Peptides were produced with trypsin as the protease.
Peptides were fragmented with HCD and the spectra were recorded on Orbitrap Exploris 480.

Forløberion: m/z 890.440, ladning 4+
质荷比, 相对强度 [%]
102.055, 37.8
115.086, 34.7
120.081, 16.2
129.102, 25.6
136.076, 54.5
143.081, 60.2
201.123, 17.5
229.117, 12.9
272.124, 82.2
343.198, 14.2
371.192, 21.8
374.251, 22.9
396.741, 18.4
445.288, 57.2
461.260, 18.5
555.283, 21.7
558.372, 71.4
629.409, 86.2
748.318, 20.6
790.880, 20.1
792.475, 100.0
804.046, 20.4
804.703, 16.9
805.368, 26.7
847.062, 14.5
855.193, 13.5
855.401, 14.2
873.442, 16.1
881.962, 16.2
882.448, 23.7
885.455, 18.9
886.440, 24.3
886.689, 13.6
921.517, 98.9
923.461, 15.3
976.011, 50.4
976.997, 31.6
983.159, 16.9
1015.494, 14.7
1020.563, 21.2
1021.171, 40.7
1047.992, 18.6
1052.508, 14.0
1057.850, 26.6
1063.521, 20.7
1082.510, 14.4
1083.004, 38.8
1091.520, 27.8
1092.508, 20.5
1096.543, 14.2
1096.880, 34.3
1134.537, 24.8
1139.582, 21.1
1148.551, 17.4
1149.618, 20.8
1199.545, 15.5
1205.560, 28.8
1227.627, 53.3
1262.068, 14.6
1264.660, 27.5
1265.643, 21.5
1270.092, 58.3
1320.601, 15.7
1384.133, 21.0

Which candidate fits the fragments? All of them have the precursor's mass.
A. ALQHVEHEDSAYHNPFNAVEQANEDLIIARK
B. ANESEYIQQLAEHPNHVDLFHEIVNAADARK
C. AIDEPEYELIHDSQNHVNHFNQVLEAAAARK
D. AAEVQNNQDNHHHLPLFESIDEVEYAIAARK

Final answer: D, AAEVQNNQDNHHHLPLFESIDEVEYAIAARK. b and y ions that find a matching peak: 1 for A, 1 for B, 2 for C and 25 for D.

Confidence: 99%
Peak annotations: immonium E (102.055); a2 (115.086); immonium F (120.081); y1-H2O (129.102); immonium Y (136.076); b2 (143.081); SI internal (201.123); EV internal (229.117); b3 (272.124); a4 (343.198); b4 (371.192); y3 (374.251); y7^2+ (396.741); y4 (445.288); y8^2+ (461.260); y5 (558.372); y6 (629.409); b13^2+ (748.318); y7 (792.475); b21^3+ (804.046); b22^3+ (847.062); b8 (855.401); y8 (921.517); y17^2+ (976.011); b18^2+ (1047.992); y27^3+ (1063.521); b19-H2O^2+ (1082.510); b19-NH3^2+ (1083.004); b19^2+ (1091.520); y28^3+ (1096.543); y28^3+ iso1 (1096.880); y10 (1149.618); b21^2+ (1205.560); y11 (1264.660); b22^2+ (1270.092); b24^2+ (1384.133)